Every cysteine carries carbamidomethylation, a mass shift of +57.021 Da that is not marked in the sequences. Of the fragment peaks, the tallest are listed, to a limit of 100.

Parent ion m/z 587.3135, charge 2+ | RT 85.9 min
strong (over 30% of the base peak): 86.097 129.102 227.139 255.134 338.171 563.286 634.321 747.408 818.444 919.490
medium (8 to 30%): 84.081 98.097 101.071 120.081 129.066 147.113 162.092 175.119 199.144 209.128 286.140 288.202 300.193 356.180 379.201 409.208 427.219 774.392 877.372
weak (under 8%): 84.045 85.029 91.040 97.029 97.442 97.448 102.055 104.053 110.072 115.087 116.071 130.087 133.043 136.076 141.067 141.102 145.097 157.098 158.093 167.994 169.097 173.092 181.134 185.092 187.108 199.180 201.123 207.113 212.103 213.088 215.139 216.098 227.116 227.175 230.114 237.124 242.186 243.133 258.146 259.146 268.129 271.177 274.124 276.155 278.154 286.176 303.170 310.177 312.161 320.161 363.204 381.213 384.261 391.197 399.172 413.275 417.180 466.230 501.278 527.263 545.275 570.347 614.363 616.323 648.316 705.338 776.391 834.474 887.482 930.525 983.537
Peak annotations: [(147.113, "y1+"), (278.154, "y2+"), (379.201, "y3+"), (466.230, "y4+"), (563.286, "y5+"), (634.321, "y6+"), (747.408, "y7+"), (818.444, "y8+"), (919.490, "y9+"), (255.134, "b2+"), (356.180, "b3+"), (427.219, "b4+"), (129.102, "y1-H2O+"), (130.087, "y1-NH3+"), (545.275, "y5-H2O+"), (237.124, "b2-H2O+"), (338.171, "b3-H2O+"), (409.208, "b4-H2O+"), (227.139, "a2+"), (141.102, "AP-CO internal"), (145.097, "TA-CO internal"), (157.098, "PS-CO internal"), (169.097, "AP internal"), (173.092, "TA internal"), (185.092, "PS internal"), (201.123, "VT internal"), (268.129, "PST-H2O internal"), (286.140, "PST internal"), (286.176, "TAL internal"), (417.180, "PSTM internal"), (84.045, "immonium E-H2O"), (84.081, "immonium K-NH3"), (86.097, "immonium L/I"), (102.055, "immonium E"), (104.053, "immonium M")]
Best candidate: (+26)-EVTALAPSTMK 85%
PTMs: an acetaldehyde adduct on the N-terminus
Theoretical neutral mass: 1172.6111 Da
Intensity explained: 70%
Cleavages seen: 9 of 10
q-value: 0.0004
Organism: Mus musculus
Measured neutral mass: 1172.612 Da
Order taken from the database: E1-V2

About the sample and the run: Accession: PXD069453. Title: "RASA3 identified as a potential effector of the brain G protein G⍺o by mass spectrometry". Species of origin: Mus musculus. Sample conditions: material: whole brain lysate immunoprecipitate; treatment: anti-Gαo IP, GDP; dose: 100 µM nucleotide; extract: gel plug in-gel tryptic digest. The digest was prepared with trypsin. Instrument: Q Exactive Plus, HCD.